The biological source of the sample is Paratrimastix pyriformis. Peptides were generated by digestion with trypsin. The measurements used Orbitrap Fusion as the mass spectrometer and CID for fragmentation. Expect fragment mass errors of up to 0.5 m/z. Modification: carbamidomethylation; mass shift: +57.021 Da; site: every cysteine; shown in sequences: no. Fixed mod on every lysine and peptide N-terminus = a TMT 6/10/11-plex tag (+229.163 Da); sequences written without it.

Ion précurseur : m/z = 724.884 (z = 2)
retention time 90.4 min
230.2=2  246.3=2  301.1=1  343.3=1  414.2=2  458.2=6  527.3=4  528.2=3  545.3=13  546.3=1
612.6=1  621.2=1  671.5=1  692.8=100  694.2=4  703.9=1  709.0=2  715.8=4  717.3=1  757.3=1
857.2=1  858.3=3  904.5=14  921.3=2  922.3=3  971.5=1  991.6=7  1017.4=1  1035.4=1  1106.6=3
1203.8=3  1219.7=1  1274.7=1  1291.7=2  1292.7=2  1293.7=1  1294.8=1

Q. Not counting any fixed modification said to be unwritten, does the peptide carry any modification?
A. No, none.

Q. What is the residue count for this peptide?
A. It has 11 residues.

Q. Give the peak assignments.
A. 246.3 is y2, 545.3 is y5, 991.6 is y9, 1106.6 is y10, 458.2 is b2, 692.8 is b4, 904.5 is b6, 1203.8 is b9, 1274.7 is b10, 414.2 is y4-H2O, 527.3 is y5-H2O, 715.8 is parent-H2O++, 546.3 is y5 M+1

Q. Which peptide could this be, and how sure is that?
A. IDYAPDIGEAR
How sure: near certain